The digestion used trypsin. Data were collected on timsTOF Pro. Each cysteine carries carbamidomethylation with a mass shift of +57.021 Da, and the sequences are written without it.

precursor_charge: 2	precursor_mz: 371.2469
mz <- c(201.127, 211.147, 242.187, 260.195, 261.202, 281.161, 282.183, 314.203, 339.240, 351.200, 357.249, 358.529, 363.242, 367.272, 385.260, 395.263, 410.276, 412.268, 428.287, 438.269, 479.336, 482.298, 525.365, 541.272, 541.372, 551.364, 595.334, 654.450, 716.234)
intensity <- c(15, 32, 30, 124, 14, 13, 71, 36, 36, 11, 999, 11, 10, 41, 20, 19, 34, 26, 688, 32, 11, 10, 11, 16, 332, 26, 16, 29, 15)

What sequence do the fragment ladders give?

Precursor: m/z 371.2469; charge: 2+; neutral mass: 740.479 Da.

y ladder as read from the C-terminus, with water plus a proton (19.018) as the base:
y2 260.195: +241.177 = a gap (could be K + L/I, in either order)
y3 357.249: +97.054 = P
y4 428.287: +71.038 = A
y5 541.372: +113.085 = L/I
y6 654.450: +113.078 = L/I
Spacing between the final y ion and MH+: 87.04 = S

b ladder as read from the N-terminus, with a proton (1.007) as the base:
b2 201.127: +200.120 = a gap (could be L/I + S, or T + V, in either order)
b3 314.203: +113.076 = L/I
b5 482.298: +168.095 = a gap (could be A + P, in either order)
Between the last b ion and the whole peptide (MH+ - H2O): 241.18 = a gap (could be K + L/I, in either order)

Putting the steps together: SLLAP[gap 241.177]. This is not a full sequence. L is written for L/I.

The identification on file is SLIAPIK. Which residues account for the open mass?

The gap of 241.177 is IK, calculated 241.179.
Whole peptide: calculated 740.480 Da, measured 740.479.

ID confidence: probable, 95%
Peaks accounted for: 201.127 [b2], 242.187 [y2-H2O], 260.195 [y2], 282.183 [internal IAP], 314.203 [b3], 339.240 [y3-H2O], 357.249 [y3], 395.263 [internal LIAP], 410.276 [y4-H2O], 428.287 [y4], 482.298 [b5], 541.372 [y5], 654.450 [y6]